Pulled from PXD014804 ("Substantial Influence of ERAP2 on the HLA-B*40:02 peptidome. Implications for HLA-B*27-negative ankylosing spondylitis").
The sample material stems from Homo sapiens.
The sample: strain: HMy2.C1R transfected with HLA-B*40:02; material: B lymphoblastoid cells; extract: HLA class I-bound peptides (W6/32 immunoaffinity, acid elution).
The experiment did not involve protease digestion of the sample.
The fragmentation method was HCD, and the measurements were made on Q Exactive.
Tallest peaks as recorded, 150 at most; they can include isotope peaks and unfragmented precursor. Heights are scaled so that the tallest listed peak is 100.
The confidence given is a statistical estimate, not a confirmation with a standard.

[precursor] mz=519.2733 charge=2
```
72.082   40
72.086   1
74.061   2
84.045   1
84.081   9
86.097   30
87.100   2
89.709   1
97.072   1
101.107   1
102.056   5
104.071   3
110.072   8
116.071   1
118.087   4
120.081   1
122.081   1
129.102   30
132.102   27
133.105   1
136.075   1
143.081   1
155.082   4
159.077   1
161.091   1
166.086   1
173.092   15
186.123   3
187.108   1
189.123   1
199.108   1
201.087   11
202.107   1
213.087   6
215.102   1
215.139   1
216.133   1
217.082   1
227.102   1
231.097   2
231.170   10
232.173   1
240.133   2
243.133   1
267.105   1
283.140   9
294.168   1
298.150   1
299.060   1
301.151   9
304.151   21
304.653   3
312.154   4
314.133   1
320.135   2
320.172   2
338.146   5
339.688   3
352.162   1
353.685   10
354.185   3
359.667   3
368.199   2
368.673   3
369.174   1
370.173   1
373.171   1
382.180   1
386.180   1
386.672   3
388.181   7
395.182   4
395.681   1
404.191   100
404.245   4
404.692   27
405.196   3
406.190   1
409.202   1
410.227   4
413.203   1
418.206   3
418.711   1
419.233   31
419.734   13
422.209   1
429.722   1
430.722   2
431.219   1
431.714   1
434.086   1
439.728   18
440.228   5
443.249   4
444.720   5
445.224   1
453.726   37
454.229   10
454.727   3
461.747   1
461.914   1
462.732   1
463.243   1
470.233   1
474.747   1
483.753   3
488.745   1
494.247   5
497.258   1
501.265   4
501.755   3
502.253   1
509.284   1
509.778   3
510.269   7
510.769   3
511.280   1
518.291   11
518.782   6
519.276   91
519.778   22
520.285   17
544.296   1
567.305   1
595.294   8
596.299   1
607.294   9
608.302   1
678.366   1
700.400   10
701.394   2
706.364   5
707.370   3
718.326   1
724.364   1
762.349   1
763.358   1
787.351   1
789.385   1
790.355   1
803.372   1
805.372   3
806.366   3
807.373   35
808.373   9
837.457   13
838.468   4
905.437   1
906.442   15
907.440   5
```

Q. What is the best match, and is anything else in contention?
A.
  AEHRTPDVL 0.99

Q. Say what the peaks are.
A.
y1 132.102
y2 231.170
y4 443.249
y5 544.296
y6 700.400
y7 837.457
y7++ 419.233
y8++ 483.753
b2 201.087
b3 338.146
b4 494.247
b5 595.294
b5++ 298.150
b7 807.373
b7++ 404.191
b8 906.442
b8++ 453.726
y7-H2O++ 410.227
y8-H2O++ 474.747
b3-H2O 320.135
b7-NH3 790.355
b7-H2O++ 395.182
b8-H2O++ 444.720
a2 173.092
precursor-H2O++ 510.269
precursor++ 519.276
int. DV-CO 187.108
int. TP 199.108
int. PD 213.087
int. DV 215.102
int. HR 294.168
int. PDV 312.154
int. TPD 314.133
int. TPDV 413.203
int. RTPD 470.233
immonium V 72.082
immonium T 74.061
immonium E-H2O 84.045
immonium L/I 86.097
immonium E 102.056
immonium H 110.072
immonium L/I 13C 87.100
y1 13C 133.105
y2 13C 232.173
b7-H2O++ 13C 395.681
b7++ 13C 404.692
b7++ 13C2 405.196
y7++ 13C 419.734
b8-H2O++ 13C 445.224
b8++ 13C 454.229
b8++ 13C2 454.727
precursor-H2O++ 13C 510.769
precursor++ 13C 519.778
precursor++ 13C2 520.285
b5 13C 596.299
b7 13C 808.373
y7 13C 838.468
b8 13C 907.440

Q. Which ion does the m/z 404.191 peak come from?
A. m/z: 404.191 | Ion: b7++ | Description: the first 7 residues (AEHRTPD), charge 2+

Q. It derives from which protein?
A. Stress-induced-phosphoprotein 1 (STIP1, P31948), residues 328 to 336.